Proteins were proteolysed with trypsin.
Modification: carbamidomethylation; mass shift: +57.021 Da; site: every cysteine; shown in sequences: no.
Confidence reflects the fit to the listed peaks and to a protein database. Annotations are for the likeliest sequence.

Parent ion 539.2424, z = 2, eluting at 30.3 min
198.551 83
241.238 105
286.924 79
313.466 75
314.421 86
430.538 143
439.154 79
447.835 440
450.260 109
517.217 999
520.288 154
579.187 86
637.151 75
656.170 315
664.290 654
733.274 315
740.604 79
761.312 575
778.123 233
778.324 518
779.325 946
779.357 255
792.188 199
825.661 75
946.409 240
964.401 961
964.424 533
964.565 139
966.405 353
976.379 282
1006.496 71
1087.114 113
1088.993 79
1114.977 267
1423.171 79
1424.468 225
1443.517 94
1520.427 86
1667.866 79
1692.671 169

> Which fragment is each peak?
m/z 517.217: y3
m/z 664.290: y4
m/z 761.312: y5-NH3
m/z 778.324: y5
m/z 964.401: y7

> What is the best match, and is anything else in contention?
  LGENFY[Phospho]VR, firm

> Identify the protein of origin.
tRNA N(3)-cytidine methyltransferase METTL6 (METTL6, Q8TCB7), residues 206 to 213.

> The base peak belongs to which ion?
The ion at m/z 517.217 is y3, corresponding to the last 3 residues (YVR), charge 1+.

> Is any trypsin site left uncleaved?
None.